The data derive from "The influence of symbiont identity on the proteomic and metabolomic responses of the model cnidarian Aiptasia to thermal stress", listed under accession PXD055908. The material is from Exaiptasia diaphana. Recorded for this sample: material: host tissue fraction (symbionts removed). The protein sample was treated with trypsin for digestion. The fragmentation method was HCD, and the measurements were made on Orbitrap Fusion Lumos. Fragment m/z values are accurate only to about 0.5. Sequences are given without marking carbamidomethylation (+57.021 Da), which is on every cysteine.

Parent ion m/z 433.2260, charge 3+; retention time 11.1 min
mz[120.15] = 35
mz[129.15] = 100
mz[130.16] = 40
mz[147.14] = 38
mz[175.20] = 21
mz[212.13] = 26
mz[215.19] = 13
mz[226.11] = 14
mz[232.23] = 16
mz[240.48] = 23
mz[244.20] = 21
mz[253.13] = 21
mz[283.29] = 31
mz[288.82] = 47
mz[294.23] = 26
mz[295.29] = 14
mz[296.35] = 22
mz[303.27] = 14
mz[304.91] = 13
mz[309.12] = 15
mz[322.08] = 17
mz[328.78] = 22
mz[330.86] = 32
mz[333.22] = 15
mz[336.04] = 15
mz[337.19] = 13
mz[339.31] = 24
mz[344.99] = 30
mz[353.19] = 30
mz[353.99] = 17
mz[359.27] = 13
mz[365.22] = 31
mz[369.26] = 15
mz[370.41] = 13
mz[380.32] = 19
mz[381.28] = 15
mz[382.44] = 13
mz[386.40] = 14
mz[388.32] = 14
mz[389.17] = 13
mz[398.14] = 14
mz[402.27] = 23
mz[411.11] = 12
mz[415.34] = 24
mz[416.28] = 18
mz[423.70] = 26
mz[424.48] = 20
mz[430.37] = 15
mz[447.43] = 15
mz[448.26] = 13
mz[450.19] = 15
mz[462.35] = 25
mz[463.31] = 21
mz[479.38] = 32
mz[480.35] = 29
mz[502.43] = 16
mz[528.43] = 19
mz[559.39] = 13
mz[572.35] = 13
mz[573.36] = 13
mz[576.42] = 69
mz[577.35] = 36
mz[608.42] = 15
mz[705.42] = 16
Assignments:
- y1 +K, 147.14
- y2 +F, 294.23
- y3 +A, 365.22
- y4 +N, 479.38
- y5++ +P, 288.82
- b5, 608.42
- b5++, 304.91
- y1-H2O, 129.15
- y5 or b10++, 576.42
- immonium F, 120.15
ID: KVHDQNPNAFK
Match probability: 0.99
Modified residues: none
Molecular formula: C57H88N18O17
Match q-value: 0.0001
Precursor neutral mass: 1296.656 Da
Order not fixed by the main ion series: K1-Q5